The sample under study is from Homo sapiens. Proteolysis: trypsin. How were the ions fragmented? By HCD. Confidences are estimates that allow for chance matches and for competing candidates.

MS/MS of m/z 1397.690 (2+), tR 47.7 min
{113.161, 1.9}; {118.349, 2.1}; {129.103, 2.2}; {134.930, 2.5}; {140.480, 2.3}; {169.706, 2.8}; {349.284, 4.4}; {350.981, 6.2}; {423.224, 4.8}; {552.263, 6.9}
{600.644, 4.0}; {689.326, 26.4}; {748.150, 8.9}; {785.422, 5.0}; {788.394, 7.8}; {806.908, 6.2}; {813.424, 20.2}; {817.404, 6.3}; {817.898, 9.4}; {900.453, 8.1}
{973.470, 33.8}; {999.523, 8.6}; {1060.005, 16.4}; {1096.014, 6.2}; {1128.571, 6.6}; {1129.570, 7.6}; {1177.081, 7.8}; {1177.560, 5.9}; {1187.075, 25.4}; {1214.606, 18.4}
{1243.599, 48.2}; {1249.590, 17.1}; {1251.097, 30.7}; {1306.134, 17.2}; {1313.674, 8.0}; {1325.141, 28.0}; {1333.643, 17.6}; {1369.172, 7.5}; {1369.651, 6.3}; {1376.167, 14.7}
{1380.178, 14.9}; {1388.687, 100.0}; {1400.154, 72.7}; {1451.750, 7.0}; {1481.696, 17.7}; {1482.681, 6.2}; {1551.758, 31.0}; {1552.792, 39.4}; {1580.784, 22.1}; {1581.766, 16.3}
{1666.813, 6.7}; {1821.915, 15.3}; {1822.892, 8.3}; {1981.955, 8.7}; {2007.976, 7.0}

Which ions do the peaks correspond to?
- y_3, 423.224
- y_4, 552.263
- y_5, 689.326
- y_6, 788.394
- y_8, 973.470
- y_10, 1214.606
- y_11, 1313.674
- y_14, 1666.813
- y_17, 1981.955
- y_18++, 1060.005
- y_20++, 1177.081
- b_8, 813.424
- b_9, 900.453
- b_10, 999.523
- b_11, 1128.571
- b_12, 1243.599
- b_14, 1481.696
- b_15, 1580.784
- b_17, 1821.915
- b_23++, 1251.097
- y_1-H2O, 129.103
- b_22-H2O++, 1177.560
- a_8, 785.422
- precursor-H2O++, 1388.687
- b_11 M+1, 1129.570

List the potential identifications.
ALLGSYAHSVEDTHVQIGQVHEEFK - 0.99

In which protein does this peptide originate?
F-BAR domain only protein 1 (FCHO1, O14526), residues 213 to 237.